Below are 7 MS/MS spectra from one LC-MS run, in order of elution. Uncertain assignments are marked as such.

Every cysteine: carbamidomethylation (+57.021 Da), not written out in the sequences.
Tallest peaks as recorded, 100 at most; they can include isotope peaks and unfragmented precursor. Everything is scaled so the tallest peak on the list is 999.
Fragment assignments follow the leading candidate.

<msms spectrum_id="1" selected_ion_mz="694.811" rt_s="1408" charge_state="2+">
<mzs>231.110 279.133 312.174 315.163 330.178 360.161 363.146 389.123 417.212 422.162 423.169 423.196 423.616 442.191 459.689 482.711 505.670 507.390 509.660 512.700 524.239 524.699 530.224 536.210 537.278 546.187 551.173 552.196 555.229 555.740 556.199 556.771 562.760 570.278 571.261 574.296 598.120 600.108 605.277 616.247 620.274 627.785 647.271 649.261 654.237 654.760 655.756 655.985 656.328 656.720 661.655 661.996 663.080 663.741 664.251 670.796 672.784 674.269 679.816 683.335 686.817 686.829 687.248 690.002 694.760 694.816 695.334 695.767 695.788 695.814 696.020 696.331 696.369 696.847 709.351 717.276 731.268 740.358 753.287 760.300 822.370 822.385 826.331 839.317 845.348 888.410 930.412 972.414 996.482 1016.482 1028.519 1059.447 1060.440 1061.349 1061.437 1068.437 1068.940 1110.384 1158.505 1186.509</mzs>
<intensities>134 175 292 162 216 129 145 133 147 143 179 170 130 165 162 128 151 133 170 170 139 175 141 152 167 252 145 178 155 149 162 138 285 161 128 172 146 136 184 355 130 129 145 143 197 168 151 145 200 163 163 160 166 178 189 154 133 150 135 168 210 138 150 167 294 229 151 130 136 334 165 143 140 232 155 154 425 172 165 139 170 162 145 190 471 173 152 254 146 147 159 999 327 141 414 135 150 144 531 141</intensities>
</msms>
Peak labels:
422.162 → y(4)
616.247 → y(6) +GH
731.268 → y(7) +D
972.414 → y(9) +QI
1059.447 → y(10) +S
530.224 → y(10)++
1158.505 → y(11) +V
231.110 → b(2) +MV
330.178 → b(3) +V
417.212 → b(4) +S
826.331 → y(8)-H2O
620.274 → y(12)-H2O++
312.174 → b(3)-H2O
Candidate: MVVSQIDGHMSGQ [0.75]

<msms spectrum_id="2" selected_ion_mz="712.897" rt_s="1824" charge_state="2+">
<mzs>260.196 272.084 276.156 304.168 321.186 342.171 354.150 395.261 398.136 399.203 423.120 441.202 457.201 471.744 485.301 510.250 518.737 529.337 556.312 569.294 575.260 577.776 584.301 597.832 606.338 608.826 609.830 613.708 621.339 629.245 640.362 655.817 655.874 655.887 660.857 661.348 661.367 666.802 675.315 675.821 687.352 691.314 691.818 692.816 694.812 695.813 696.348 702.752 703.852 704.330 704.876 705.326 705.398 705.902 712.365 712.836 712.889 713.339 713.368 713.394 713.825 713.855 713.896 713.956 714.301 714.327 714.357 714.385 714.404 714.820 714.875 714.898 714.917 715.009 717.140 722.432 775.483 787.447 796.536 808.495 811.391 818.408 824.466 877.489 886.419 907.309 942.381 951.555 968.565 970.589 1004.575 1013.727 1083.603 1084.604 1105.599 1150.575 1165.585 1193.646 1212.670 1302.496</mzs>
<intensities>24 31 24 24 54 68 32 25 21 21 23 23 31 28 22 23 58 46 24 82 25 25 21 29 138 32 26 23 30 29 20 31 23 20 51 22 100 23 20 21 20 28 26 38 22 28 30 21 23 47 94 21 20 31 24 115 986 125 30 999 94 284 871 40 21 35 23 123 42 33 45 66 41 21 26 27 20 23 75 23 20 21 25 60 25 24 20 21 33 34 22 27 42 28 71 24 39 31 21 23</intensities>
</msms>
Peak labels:
260.196 → y(2) +LK
796.536 → y(7)
1083.603 → y(10) +DGD
606.338 → y(11)++ +Q
655.874 → y(12)++ +V
342.171 → b(3) +NVQ
457.201 → b(4) +D
629.245 → b(6) +GD
1165.585 → b(11)
951.555 → y(9)-NH3
1193.646 → y(11)-H2O
597.832 → y(11)-NH3++
712.889 → precursor++
713.394 → precursor++ iso1
713.896 → precursor++ iso2
1084.604 → y(10) iso1
Candidate: NVQDGDRPLGILK [0.90]
Elemental formula: C61H105N19O20

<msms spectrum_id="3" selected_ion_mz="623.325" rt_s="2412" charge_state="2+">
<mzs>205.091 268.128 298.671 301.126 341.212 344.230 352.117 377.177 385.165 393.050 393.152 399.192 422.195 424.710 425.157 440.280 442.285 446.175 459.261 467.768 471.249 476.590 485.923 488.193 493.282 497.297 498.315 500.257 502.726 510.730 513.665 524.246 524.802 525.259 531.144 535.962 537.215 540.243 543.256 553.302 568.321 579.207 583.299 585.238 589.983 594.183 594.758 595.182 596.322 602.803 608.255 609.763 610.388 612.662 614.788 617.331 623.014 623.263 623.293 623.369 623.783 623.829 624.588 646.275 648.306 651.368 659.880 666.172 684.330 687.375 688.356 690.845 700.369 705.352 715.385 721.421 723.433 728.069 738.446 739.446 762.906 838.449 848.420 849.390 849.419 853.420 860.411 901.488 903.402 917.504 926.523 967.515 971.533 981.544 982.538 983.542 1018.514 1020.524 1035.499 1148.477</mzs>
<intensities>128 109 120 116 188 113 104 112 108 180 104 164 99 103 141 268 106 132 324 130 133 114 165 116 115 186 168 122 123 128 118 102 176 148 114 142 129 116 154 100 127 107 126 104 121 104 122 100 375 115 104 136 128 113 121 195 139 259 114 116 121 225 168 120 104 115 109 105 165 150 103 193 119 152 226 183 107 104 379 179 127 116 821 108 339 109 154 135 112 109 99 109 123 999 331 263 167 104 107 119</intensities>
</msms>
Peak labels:
440.280 → y(4)
610.388 → y(6) +LG
738.446 → y(7) +Q
981.544 → y(9) +GW
721.421 → y(7)-NH3
739.446 → y(7) iso1
Candidate: TYGWQLGPPVK [0.65]

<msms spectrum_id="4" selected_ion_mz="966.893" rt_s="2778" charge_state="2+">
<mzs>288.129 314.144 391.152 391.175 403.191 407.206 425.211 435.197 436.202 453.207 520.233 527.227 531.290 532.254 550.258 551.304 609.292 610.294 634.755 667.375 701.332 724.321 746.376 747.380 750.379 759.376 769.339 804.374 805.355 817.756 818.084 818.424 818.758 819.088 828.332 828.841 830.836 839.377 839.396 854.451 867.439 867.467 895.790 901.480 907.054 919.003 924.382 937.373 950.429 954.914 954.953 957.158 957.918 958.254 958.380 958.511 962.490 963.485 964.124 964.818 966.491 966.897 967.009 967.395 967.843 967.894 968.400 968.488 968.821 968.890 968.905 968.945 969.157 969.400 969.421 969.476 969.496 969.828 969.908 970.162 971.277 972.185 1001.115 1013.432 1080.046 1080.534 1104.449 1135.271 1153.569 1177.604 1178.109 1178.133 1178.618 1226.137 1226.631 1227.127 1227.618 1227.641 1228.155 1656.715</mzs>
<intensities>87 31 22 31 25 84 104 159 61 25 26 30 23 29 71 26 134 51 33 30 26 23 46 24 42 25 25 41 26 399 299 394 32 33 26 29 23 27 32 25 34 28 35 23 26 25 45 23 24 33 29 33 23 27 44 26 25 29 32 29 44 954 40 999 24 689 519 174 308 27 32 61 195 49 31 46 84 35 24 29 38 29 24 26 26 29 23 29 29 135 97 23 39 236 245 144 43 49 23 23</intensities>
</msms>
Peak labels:
609.292 → y(5)
724.321 → y(6) +D
969.421 → y(8) +NM
828.332 → y(13)++
520.233 → b(4)
804.374 → b(6) +FH
958.380 → precursor-NH3++
966.897 → precursor++
610.294 → y(5) iso1
967.395 → precursor++ iso1
967.894 → precursor++ iso2
968.400 → precursor++ iso3
Candidate: NYIEFHCNMDGYVDR [0.50]

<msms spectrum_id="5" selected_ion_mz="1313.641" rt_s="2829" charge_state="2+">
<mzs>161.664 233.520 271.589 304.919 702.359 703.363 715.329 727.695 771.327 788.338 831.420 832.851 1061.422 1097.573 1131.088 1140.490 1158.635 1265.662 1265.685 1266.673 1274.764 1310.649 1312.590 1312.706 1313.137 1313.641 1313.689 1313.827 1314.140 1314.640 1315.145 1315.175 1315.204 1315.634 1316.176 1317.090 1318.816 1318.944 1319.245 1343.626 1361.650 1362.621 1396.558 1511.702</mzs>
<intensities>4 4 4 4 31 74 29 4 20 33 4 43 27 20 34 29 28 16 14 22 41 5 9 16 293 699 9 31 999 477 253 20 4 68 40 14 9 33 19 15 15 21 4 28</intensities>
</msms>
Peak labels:
702.359 → y(6)
1097.573 → y(10)
1265.662 → y(12) +PA
788.338 → b(9)
1061.422 → b(12) +GDT
1313.137 → precursor++
703.363 → y(6) iso1
1266.673 → y(12) iso1
1313.641 → precursor++ iso1
1314.140 → precursor++ iso2
1314.640 → precursor++ iso3
Candidate: GDTPASSTAGDTLSVPAPAVQPEESLK as its M+1 isotope [0.60]

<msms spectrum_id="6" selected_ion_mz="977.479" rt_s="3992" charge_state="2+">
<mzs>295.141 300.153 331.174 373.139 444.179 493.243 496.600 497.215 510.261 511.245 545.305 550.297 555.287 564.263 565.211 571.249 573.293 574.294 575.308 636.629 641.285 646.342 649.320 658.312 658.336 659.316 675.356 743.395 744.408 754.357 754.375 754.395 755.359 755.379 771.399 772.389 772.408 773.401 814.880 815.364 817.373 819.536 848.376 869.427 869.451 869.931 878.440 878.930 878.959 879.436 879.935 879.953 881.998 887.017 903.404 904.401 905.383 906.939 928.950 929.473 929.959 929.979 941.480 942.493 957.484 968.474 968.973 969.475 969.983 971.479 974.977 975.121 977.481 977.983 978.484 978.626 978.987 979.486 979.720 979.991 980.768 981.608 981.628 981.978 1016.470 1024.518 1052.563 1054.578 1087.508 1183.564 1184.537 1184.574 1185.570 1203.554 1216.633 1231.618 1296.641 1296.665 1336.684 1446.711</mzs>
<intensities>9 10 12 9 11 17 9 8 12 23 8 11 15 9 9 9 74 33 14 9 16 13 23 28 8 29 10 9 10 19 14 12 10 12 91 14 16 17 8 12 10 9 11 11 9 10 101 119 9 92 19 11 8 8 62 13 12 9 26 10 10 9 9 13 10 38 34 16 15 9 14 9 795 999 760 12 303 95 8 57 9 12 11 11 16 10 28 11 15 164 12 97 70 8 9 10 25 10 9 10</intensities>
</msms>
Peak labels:
815.364 → y(7)
1183.564 → y(11)
1296.665 → y(12) +L
878.440 → y(16)++
928.950 → y(17)++ +T
511.245 → b(5)
658.312 → b(6) +F
771.399 → b(7) +L
1052.563 → b(10) +PAI
869.427 → y(16)-H2O++
493.243 → b(5)-H2O
641.285 → b(6)-NH3
754.375 → b(7)-NH3
968.474 → precursor-H2O++
977.481 → precursor++
300.153 → internal TPT
573.293 → internal PTNFL
574.294 → internal PTNFL iso1
755.379 → b(7)-NH3 iso1
772.408 → b(7) iso1
869.931 → y(16)-H2O++ iso1
968.973 → precursor-H2O++ iso1
969.475 → precursor-H2O++ iso2
969.983 → precursor-H2O++ iso3
977.983 → precursor++ iso1
978.484 → precursor++ iso2
978.987 → precursor++ iso3
1184.574 → y(11) iso1
1185.570 → y(11) iso2
Candidate: PTPTNFLPAISTMASSYR [0.90]
Elemental formula: C87H136N22O27S

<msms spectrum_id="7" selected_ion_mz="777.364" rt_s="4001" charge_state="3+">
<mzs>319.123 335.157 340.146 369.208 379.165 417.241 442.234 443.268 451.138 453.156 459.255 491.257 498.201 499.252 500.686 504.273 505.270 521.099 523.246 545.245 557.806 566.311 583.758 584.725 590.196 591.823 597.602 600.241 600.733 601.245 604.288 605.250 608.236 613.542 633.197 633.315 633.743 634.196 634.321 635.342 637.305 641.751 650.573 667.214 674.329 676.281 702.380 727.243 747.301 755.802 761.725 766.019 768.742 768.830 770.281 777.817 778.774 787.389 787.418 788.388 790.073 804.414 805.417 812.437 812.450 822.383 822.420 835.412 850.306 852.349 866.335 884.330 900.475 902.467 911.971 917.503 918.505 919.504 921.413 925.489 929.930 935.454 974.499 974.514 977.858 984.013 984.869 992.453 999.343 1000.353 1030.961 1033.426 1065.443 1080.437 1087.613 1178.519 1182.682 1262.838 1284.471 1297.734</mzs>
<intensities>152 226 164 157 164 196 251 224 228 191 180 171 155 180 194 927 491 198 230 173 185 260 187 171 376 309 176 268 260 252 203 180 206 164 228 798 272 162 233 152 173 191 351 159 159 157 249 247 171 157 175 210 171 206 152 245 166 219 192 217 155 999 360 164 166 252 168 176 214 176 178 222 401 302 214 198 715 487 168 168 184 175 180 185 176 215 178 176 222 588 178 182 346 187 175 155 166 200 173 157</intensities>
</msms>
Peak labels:
417.241 → y(3) +ELR
504.273 → y(4) +S
633.315 → y(5) +E
804.414 → y(6) +K(+43.01)
917.503 → y(7) +L
459.255 → y(7)++
566.311 → y(9)++ +TL
770.281 → b(6)
884.330 → b(7) +N
999.343 → b(8) +D
787.389 → y(6)-NH3
900.475 → y(7)-NH3
557.806 → y(9)-NH3++
590.196 → b(5)-NH3
866.335 → b(7)-H2O
634.321 → y(5) iso1
788.388 → y(6)-NH3 iso1
805.417 → y(6) iso1
Candidate: FANCNYNDISTLLK(+43.01)ESELR [0.90]
Elemental formula: C99H156N28O35S

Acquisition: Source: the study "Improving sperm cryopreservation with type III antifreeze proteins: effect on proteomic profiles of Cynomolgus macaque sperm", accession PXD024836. Experimental condition: organism: Macaca fascicularis; material: sperm. Enzyme: trypsin. Recorded on timsTOF Pro.